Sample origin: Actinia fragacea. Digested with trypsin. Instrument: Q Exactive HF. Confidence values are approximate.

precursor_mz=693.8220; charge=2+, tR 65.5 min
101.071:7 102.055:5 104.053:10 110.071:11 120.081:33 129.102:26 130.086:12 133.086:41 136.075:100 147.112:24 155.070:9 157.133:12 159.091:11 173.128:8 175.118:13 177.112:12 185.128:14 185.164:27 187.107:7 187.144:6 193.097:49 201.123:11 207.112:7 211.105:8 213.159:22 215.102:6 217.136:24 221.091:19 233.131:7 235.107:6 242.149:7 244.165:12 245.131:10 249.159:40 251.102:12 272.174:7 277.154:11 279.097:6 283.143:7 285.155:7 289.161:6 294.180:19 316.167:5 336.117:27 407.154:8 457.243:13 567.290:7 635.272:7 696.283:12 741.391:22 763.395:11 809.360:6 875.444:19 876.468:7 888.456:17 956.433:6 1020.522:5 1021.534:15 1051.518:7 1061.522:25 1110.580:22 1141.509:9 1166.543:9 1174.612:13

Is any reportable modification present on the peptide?
No modification to report.

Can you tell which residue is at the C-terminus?
K (lysine).

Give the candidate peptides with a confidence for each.
1. GYDYFGVQYFK | almost certain

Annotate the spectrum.
Imm-Q 101.071, Imm-F 120.081, y1-H2O+ 129.102, y1-NH3+ 130.086, Imm-Y 136.075, y1+ 147.112, a2+ 193.097, b2+ 221.091, y2-NH3+ 277.154, internal GVQ 285.155, y2+ 294.180, b3+ 336.117, y3+ 457.243, y4-H2O+ 567.290, y6+ 741.391, y7+ 888.456, y8+ 1051.518, y9+ 1166.543

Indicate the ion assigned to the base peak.
Peak m/z 136.075 -> Imm-Y: the immonium ion of tyrosine.